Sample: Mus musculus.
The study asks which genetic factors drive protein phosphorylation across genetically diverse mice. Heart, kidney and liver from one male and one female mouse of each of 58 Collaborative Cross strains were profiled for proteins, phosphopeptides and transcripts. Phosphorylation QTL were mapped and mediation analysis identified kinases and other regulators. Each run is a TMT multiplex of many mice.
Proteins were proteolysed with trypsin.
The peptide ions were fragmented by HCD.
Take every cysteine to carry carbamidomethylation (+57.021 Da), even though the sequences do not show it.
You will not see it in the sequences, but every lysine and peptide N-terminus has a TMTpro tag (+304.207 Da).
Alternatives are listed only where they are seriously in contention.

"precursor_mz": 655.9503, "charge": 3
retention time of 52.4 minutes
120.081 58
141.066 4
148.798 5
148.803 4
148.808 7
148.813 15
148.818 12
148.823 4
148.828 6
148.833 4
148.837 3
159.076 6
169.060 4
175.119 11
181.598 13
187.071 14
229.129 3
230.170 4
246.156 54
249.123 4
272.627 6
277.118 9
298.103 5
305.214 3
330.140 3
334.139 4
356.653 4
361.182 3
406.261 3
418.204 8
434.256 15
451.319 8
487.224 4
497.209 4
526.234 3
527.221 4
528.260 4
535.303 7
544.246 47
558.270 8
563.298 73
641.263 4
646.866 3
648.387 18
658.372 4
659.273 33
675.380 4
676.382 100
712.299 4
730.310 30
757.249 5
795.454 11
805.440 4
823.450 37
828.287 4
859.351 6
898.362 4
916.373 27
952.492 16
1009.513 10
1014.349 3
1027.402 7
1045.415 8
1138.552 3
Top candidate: EELFEGEADGS[+79.9663]GDAR
Match probability: 99%
Other contenders: none
Modifications: phosphorylation on S11
Formula: C72[13C]7H122N19[15N]2O35P
Precursor mass error: -1.8 ppm
Matched intensity: 82%
Organism: Mus musculus
Neutral mass: 1964.829 Da
Residues the ladder does not order: D9-S11
What each peak is: Imm-F (120.081), internal EG-CO (159.076), internal EG-H2O (169.060), y1 (175.119), internal EG (187.071), y2-NH3 (229.129), y2 (246.156), internal FE-CO (249.123), y6-H3PO4++ (272.627), internal FE (277.118), intact tag (305.214), y7-H3PO4++ (330.140), internal FEG (334.139), y3 (361.182), a1 (406.261), y4 (418.204), b1 (434.256), y5-H3PO4 (487.224), a2 (535.303), y6-H3PO4 (544.246), b2 (563.298), a3 (648.387), b3-H2O (658.372), y7-H3PO4 (659.273), b3 (676.382), y8-H3PO4 (730.310), y7 (757.249), a4 (795.454), b4-H2O (805.440), b4 (823.450), y8 (828.287), y9-H3PO4 (859.351), y10-H3PO4 (916.373), b5 (952.492), b6 (1009.513), y10 (1014.349), y11-H3PO4 (1045.415), b7 (1138.552)